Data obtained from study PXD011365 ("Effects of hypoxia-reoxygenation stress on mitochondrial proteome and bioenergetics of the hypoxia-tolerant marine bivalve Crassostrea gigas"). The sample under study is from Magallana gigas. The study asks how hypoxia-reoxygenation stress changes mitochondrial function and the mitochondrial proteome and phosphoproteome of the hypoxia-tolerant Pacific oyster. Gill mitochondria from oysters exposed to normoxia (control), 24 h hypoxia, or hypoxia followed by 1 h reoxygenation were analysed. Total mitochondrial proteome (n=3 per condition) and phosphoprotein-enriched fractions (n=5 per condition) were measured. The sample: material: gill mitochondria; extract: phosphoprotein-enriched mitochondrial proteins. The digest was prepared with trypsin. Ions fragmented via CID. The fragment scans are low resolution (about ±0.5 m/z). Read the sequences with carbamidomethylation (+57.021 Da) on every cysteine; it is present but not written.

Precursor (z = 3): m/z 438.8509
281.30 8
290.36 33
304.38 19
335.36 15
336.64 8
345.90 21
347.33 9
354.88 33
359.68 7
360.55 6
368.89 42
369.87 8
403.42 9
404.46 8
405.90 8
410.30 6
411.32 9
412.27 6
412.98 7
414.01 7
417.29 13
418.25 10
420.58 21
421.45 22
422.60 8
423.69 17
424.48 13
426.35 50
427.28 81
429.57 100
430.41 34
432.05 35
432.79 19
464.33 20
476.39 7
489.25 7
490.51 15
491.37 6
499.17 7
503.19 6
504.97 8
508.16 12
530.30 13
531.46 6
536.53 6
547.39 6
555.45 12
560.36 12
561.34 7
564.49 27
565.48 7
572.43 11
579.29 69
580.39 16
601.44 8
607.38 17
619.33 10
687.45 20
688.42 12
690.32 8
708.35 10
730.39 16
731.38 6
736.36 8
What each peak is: {"y4++": 290.36, "b6++": 304.38, "y2": 335.36, "y5++": 354.88, "b7++": 368.89, "b8++": 426.35, "y3": 464.33, "b5": 508.16, "y4": 579.29, "y4 isotope": 580.39, "b6": 607.38, "y5": 708.35, "b7": 736.36}
Shortlist:
1. GPHTDVEDECR [99%]
Molecular formula: C51H79N17O22S; Calculated mass: 1313.5306 Da; Mass error: +0.2 ppm; Backbone bonds with an ion: 5 of 10; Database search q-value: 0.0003; Stretches of unproven order: G1-D5, C10-R11